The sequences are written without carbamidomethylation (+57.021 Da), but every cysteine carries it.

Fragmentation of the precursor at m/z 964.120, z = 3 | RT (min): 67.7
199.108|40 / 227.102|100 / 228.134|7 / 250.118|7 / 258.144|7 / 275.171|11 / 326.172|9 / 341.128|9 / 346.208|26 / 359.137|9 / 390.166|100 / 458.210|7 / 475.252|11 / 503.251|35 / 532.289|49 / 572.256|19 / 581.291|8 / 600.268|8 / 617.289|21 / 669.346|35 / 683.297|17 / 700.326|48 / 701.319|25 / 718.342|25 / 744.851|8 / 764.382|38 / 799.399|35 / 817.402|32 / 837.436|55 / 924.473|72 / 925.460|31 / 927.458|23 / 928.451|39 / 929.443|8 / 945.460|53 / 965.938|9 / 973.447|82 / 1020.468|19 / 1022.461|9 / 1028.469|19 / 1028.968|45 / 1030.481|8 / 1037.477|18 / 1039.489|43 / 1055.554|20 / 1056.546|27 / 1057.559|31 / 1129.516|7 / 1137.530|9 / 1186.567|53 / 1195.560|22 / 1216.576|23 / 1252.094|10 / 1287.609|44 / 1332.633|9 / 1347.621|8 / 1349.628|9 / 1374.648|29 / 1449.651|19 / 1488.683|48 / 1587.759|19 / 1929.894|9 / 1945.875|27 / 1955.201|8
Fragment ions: 275.17 (y2), 346.21 (y3), 532.29 (y4), 669.35 (y5), 837.44 (y7), 924.47 (y8), 1039.49 (y9), 1186.57 (y10), 1287.61 (y11), 1374.65 (y12), 1488.68 (y13), 744.85 (y13++), 1587.76 (y14), 1945.88 (y17), 973.45 (y17++), 1037.48 (y18++), 1137.53 (y20++), 1332.63 (y23++), 227.10 (b2), 390.17 (b3), 503.25 (b4), 617.29 (b5), 718.34 (b6), 817.40 (b7), 945.46 (b8), 258.14 (y2-NH3), 1022.46 (y9-NH3), 1028.47 (y18-H2O++), 1028.97 (y18-NH3++), 600.27 (b5-NH3), 700.33 (b6-H2O), 701.32 (b6-NH3), 799.40 (b7-H2O), 927.46 (b8-H2O), 928.45 (b8-NH3), 199.11 (a2), 475.25 (a4), 228.13 (internal LN), 341.13 (internal PTC-H2O), 359.14 (internal PTC), 458.21 (internal PTCV)
Assignment: PEYLNTVQPTCVNSTFDSPAHWAQK (prob. 99%)
Bonds covered: 19 of 24
From protein: Epidermal growth factor receptor (EGFR, P00533)
Protein positions: 1136-1160
Organism: Homo sapiens
Measured neutral mass: 2889.338 Da

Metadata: This one is from Homo sapiens. Dissociation method: HCD.